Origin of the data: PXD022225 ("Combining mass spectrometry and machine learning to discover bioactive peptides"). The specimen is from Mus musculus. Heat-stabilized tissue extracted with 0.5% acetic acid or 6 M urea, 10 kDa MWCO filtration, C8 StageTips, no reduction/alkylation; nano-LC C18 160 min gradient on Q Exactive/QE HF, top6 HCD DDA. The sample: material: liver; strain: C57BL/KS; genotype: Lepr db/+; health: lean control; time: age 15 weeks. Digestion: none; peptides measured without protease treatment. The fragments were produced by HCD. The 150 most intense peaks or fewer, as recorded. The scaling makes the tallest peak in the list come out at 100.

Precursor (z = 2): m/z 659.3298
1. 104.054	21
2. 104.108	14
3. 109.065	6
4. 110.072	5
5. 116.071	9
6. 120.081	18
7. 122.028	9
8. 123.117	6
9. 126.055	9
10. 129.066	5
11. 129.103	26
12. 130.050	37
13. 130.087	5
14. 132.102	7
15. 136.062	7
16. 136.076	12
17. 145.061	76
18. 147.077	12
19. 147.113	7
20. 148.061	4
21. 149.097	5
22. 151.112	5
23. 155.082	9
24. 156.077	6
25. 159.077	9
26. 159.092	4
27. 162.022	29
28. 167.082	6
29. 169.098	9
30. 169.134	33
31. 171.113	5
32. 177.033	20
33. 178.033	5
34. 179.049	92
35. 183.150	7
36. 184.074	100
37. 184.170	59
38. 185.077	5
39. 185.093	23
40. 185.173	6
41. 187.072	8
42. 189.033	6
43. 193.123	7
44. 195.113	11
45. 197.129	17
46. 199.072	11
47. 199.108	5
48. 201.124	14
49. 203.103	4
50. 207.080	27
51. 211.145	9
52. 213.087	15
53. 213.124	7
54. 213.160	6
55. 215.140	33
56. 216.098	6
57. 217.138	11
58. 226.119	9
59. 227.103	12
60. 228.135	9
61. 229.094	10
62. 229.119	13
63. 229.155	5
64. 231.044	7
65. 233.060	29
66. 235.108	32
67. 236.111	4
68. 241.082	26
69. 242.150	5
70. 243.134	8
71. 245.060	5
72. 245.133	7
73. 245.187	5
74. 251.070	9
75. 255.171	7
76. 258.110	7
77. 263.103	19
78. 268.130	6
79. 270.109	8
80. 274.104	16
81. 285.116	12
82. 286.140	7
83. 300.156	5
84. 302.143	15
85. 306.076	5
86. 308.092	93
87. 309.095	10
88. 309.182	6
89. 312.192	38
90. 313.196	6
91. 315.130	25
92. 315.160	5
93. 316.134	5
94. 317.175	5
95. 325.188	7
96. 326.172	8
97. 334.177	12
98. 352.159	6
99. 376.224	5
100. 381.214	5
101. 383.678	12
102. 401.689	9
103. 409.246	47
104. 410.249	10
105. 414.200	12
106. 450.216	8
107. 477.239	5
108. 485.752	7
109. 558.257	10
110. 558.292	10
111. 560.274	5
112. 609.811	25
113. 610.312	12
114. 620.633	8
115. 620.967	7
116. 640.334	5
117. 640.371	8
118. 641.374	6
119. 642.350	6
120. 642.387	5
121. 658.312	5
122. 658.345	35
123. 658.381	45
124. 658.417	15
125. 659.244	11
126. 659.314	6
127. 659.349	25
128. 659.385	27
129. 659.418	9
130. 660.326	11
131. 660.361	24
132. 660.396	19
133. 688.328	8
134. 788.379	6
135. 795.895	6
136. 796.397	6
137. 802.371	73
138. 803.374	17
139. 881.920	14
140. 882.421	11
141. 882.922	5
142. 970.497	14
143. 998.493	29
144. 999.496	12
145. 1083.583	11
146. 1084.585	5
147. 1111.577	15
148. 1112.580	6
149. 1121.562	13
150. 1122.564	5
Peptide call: (ac)-STARTENPVIMG
Posterior probability: 90%
PTMs: acetylation on the N-terminus; Theoretical neutral mass: 1316.6395 Da; Precursor error: +4.2 ppm; Backbone bonds with an ion: 6 of 11; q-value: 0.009; Species: Mus musculus; Measured neutral mass: 1316.645 Da; Residues the ladder does not order: T2-E6, M11-G12
Marked peaks:
m/z 104.054: Imm-M
m/z 130.050: b(1)
m/z 203.103: a(2)
m/z 207.080: y(2)
m/z 213.087: b(2)-18
m/z 401.689: b(7)(2+)
m/z 450.216: b(8)(2+)
m/z 688.328: b(6)
m/z 802.371: b(7)
m/z 803.374: b(7) M+1
m/z 970.497: a(9)
m/z 998.493: b(9)
m/z 999.496: b(9) M+1
m/z 1083.583: a(10)
m/z 1084.585: a(10) M+1
m/z 1111.577: b(10)
m/z 1112.580: b(10) M+1